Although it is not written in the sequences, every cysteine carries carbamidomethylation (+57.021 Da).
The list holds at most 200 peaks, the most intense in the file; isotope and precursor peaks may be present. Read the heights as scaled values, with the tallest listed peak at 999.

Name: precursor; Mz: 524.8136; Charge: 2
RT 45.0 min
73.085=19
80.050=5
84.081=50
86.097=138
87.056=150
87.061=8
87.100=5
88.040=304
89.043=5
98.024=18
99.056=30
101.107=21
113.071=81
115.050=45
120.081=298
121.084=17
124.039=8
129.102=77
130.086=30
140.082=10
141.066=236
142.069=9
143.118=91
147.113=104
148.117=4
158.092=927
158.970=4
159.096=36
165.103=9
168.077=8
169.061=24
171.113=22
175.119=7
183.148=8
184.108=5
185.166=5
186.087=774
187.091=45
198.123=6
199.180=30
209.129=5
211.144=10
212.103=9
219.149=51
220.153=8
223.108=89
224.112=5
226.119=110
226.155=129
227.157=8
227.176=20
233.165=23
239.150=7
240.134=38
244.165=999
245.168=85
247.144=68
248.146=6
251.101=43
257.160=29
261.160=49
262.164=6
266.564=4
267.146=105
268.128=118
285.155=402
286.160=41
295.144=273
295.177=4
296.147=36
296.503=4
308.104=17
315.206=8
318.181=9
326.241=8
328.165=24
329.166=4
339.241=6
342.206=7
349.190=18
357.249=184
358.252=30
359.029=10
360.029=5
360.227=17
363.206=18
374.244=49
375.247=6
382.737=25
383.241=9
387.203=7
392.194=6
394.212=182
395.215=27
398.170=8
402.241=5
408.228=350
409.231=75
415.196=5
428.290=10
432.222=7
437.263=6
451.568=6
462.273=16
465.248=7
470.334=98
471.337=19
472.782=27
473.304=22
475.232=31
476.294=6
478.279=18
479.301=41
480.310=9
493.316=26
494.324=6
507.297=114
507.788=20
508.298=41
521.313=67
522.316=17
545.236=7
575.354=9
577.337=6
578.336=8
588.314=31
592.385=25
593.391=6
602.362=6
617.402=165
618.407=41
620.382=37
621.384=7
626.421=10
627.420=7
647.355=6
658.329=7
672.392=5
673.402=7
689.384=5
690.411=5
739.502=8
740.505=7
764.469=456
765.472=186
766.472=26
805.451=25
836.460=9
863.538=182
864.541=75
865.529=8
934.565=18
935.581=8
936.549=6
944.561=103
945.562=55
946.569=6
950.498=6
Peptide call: NAVFFLLPK, probability 0.99
Modifications: none
Error: +0.9 ppm
Explained intensity: 80%
From protein: DNA-dependent protein kinase catalytic subunit (PRKDC, P78527)
Organism: Homo sapiens
Annotation: y(1) +K 147.113, y(2) +P 244.165, y(3) +L 357.249, y(4) +L 470.334, y(5) +F 617.402, y(6) +F 764.469, y(6)^2 382.737, y(7) +V 863.538, b(2) +NA 186.087, b(3) +V 285.155, b(4) +F 432.222, y(1)-H2O 129.102, y(1)-NH3 130.086, y(2)-H2O 226.155, y(3)-H2O 339.241, b(2)-H2O 168.077, b(2)-NH3 169.061, b(3)-H2O 267.146, b(3)-NH3 268.128, b(4)-NH3 415.196, a(1) 87.056, a(2) 158.092, a(3) 257.160, int AV-CO 143.118, int AV 171.113, int LP-CO 183.148, int LL-CO 199.180, int LP 211.144, int VF-CO 219.149, int LL 227.176, int FL-CO 233.165, int VF 247.144, int FL 261.160, int FF 295.144, int AVF 318.181, int FLL 374.244, int VFF 394.212, int FFL 408.228, int AVFF 465.248, int VFFL 507.297, int FFLL 521.313, imm(K-NH3) 84.081, imm(L/I) 86.097, imm(K) 101.107, imm(F) 120.081, imm(L/I)+i 87.100, imm(F)+i 121.084, y(1)+i 148.117, a(2)+i 159.096, b(2)+i 187.091, int VF-CO+i 220.153, y(2)-H2O+i 227.157, y(2)+i 245.168, int VF+i 248.146, int FL+i 262.164, b(3)+i 286.160, int FF+i 296.147, y(3)+i 358.252, int FLL+i 375.247, y(6)^2+i 383.241, int VFF+i 395.215, int FFL+i 409.231, y(4)+i 471.337, int VFFL+i 508.298, int FFLL+i 522.316, y(5)+i 618.407, y(6)+i 765.472, y(6)+2i 766.472, y(7)+i 864.541

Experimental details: Organism of origin: Homo sapiens. Recorded for this sample: run type: fraction series; strain: Hep3B; material: cells; health: hepatocellular carcinoma; method: Q Exactive, data-dependent LC-MS/MS; fraction: fraction 20. MS2 fragmentation method: HCD.